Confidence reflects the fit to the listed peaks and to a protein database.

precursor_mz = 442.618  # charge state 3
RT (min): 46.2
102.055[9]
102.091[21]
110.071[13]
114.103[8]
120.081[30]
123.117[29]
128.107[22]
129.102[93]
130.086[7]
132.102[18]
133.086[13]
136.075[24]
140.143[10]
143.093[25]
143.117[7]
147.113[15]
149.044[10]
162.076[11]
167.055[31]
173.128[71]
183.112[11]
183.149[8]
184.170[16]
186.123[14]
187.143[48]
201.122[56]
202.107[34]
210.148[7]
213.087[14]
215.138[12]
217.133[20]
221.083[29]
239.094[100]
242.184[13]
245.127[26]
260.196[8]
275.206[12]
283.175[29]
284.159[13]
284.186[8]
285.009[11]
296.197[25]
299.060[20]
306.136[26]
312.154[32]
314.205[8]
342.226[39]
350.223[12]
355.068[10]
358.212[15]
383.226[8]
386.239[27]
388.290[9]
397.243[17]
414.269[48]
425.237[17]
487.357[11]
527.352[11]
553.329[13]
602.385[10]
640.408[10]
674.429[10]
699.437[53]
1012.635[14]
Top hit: VTISLLPDVLKK [99%]
PTMs: none
Calculated monoisotopic mass: 1324.8330 Da
Bond coverage: 8 of 11
Residues the ladder does not order: V1-T2, S4-L6
Fragment ions:
147.113 y1
275.206 y2
388.290 y3
487.357 y4
602.385 y5
699.437 y6
350.223 y6^2+
1012.635 y9
201.122 b2
314.205 b3
129.102 y1-H2O
130.086 y1-NH3
183.112 b2-H2O
296.197 b3-H2O
383.226 b4-H2O
173.128 a2
312.154 internal-PDV
425.237 internal-LPDV
553.329 internal-PDVLK

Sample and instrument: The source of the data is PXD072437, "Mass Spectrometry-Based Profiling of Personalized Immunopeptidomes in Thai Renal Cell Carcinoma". Sample source (organism): Homo sapiens. Conditions of this sample: material: kidney tumour tissue; clinical group: renal cell carcinoma; extract: HLA class I immunopeptides (W6/32 immunoprecipitation); fraction: 7. Protease digestion: not performed. For these measurements the instrument was Q Exactive HF.